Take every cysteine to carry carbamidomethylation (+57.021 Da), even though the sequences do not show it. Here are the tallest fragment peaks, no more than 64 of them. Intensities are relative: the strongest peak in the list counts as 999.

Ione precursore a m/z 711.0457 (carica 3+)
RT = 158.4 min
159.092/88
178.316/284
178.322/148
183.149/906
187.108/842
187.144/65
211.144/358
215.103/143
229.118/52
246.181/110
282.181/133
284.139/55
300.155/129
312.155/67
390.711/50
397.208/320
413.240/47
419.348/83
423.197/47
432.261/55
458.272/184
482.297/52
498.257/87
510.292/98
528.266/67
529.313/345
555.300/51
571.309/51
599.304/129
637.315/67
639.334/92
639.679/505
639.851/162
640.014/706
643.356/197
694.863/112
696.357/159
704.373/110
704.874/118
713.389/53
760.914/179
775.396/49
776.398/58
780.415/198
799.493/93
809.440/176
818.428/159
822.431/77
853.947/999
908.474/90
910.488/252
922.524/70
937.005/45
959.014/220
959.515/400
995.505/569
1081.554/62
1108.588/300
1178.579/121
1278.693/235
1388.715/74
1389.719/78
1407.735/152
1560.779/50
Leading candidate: DVPIADIEGLISQHNPWVK - 99%
PTMs: none
Elemental formula: C97H151N25O29
Precursor error: +2.0 ppm
Explained intensity: 80%
Precursor neutral mass: 2130.115 Da
Assigned peaks: 159.09: imm. W, 183.15: int PI-CO, 187.11: a2, 211.14: int PI, 215.10: b2, 229.12: int DI, 246.18: y2, 282.18: int PIA, 284.14: int PW, 300.16: int IAD, 312.16: b3, 390.71: y6^2+, 397.21: int PIAD, 413.24: int IADI, 432.26: y3, 498.26: y8^2+, 510.29: int PIADI, 529.31: y4, 639.33: int PIADIE, 639.68: y17^3+, 639.85: y11^2+, 640.01: y17^3+ M+1, 643.36: y5, 704.37: y12^2+, 704.87: y12^2+ M+1, 760.91: y13^2+, 780.42: y6, 818.43: y14^2+, 853.95: y15^2+, 908.47: y7, 910.49: y16^2+, 959.01: y17^2+, 959.52: y17^2+ M+1, 995.51: y8, 1108.59: y9, 1278.69: y11, 1389.72: y12-H2O, 1407.74: y12

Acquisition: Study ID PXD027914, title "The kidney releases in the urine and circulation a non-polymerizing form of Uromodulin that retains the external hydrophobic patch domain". Recorded for this sample: organism: Homo sapiens; method: Orbitrap Fusion Lumos, trypsin digest, EThcD. Protease: trypsin. Fragmentation method: HCD.